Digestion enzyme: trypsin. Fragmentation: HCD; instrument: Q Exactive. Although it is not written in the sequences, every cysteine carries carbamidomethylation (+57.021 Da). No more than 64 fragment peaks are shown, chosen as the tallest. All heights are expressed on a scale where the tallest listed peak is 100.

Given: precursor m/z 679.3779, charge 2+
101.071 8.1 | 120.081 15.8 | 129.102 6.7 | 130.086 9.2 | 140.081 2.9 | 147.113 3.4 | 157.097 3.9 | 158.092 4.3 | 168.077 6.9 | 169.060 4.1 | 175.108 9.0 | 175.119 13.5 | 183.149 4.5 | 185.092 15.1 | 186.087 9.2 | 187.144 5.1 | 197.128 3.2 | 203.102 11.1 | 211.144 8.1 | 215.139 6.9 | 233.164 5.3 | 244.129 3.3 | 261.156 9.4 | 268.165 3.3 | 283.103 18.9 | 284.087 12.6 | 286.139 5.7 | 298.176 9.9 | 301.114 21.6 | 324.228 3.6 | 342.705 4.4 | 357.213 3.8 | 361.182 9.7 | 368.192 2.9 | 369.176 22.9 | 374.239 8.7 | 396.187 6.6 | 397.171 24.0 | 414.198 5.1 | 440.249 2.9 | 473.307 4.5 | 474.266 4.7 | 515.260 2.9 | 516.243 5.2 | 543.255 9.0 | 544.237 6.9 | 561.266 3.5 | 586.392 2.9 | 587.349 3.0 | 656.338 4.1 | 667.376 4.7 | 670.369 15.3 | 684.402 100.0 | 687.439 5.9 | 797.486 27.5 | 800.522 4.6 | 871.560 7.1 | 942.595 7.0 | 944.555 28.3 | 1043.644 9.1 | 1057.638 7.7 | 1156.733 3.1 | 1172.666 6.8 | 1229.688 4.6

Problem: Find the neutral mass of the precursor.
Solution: Using (m/z − 1.00728) × 2, the mass is 1356.741 Da.

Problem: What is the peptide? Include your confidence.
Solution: QGDLFIPLIGER (0.99)

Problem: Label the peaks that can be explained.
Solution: 175.119 -> y(1), 361.182 -> y(3), 474.266 -> y(4), 587.349 -> y(5), 684.402 -> y(6), 342.705 -> y(6) 2+, 797.486 -> y(7), 944.555 -> y(8), 1057.638 -> y(9), 1172.666 -> y(10), 1229.688 -> y(11), 186.087 -> b(2), 301.114 -> b(3), 414.198 -> b(4), 561.266 -> b(5), 667.376 -> y(6)-NH3, 168.077 -> b(2)-H2O, 169.060 -> b(2)-NH3, 283.103 -> b(3)-H2O, 284.087 -> b(3)-NH3, 396.187 -> b(4)-H2O, 397.171 -> b(4)-NH3, 543.255 -> b(5)-H2O, 544.237 -> b(5)-NH3, 656.338 -> b(6)-H2O, 101.071 -> a(1), 158.092 -> a(2), 670.369 -> prec-H2O 2+, 183.149 -> int(IP-CO), 211.144 -> int(IP), 286.139 -> int(GDL), 324.228 -> int(IPL), 120.081 -> imm. F

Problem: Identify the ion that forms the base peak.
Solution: m/z 684.402 represents y(6), namely the last 6 residues (PLIGER), charge 1+.

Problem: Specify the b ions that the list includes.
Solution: b2, b3, b4 and b5.